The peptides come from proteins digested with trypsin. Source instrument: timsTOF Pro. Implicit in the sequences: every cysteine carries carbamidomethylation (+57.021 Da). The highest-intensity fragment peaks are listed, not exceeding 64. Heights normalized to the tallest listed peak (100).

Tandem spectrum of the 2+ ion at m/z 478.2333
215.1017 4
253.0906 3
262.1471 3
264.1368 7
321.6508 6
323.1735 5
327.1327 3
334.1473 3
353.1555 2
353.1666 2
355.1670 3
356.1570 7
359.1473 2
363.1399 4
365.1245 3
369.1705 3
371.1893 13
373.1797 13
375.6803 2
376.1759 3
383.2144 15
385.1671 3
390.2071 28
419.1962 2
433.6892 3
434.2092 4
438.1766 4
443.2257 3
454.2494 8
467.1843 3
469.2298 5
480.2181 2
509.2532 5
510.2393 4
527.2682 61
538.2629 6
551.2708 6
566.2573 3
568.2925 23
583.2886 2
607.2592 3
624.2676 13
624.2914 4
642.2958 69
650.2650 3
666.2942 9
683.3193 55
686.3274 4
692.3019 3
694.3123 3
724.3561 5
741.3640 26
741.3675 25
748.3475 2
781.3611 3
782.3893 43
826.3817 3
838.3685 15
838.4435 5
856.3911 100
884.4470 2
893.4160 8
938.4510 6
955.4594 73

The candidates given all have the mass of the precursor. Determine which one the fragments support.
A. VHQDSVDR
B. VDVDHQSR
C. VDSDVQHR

B fits best. b and y ions with a match: 3 for A, 13 for B and 5 for C.

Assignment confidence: 0.99
Ion assignments: 215.1017 -> b2; 253.0906 -> int. DH; 262.1471 -> y2; 264.1368 -> y4^2; 321.6508 -> y5^2; 353.1555 -> int. HQS; 371.1893 -> y6^2; 373.1797 -> y3-NH3; 390.2071 -> y3; 469.2298 -> p-H2O^2; 480.2181 -> int. VDHQ; 509.2532 -> y4-H2O; 510.2393 -> y4-NH3; 527.2682 -> y4; 538.2629 -> a5; 566.2573 -> b5; 624.2914 -> y5-H2O; 642.2958 -> y5; 694.3123 -> b6; 741.3640 -> y6; 781.3611 -> b7; 838.3685 -> y7-H2O; 856.3911 -> y7; 955.4594 -> p